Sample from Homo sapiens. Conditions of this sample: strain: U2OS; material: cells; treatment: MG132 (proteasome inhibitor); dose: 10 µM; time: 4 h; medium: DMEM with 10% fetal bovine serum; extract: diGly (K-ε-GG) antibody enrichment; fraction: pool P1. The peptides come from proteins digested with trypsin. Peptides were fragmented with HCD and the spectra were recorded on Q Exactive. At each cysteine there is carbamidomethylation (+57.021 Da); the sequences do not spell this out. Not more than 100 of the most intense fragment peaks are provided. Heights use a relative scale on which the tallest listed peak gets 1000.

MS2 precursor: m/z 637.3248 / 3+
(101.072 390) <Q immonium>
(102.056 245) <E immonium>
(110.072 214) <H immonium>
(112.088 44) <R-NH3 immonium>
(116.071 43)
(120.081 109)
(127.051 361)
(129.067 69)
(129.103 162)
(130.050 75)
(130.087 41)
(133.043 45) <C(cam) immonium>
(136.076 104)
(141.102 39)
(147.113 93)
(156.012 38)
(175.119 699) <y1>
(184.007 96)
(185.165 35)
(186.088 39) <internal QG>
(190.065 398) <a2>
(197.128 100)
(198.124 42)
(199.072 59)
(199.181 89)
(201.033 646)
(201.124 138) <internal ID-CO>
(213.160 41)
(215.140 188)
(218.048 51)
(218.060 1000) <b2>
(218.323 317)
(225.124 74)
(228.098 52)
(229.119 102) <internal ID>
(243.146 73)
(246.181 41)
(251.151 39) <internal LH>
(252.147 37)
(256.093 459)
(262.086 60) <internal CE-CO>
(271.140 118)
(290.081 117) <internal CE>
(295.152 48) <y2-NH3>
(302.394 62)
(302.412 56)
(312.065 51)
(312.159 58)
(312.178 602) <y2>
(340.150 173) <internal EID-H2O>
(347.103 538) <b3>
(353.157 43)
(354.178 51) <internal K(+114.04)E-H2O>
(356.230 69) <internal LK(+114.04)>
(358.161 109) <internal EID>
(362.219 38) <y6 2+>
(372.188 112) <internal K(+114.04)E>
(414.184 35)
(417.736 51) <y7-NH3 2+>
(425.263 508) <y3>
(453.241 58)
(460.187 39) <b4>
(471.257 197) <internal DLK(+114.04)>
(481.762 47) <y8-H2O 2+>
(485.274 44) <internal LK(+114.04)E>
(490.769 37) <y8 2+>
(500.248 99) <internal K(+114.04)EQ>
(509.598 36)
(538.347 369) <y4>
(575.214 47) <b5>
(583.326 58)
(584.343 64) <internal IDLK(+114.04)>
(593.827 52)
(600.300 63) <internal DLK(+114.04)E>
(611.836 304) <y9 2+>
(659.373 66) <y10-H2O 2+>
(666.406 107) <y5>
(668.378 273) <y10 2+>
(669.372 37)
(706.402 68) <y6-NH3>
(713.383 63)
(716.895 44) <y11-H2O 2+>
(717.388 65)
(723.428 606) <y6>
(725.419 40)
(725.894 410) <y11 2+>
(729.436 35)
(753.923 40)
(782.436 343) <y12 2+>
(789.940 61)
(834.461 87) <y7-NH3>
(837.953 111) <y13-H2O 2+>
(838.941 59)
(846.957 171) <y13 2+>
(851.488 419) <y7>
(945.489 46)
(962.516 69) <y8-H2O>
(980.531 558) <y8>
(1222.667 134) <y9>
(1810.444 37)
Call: GCEIDLK(+114.04)EQGQLLHR
Est. probability: 99%
PTMs: a diglycine remnant of ubiquitin on K7 | Formula: C79H132N26O27S | Calculated mass: 1908.9476 Da | Mass error: +2.6 ppm | Share of listed intensity explained: 70% | Bond coverage: 13 of 14 | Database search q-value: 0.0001 | From protein: Rho guanine nucleotide exchange factor 40 (ARHGEF40, Q8TER5) | Protein positions: 1261-1275 | Taxon: Homo sapiens | Observed mass: 1908.953 Da | Order not shown by the fragments: G1-C2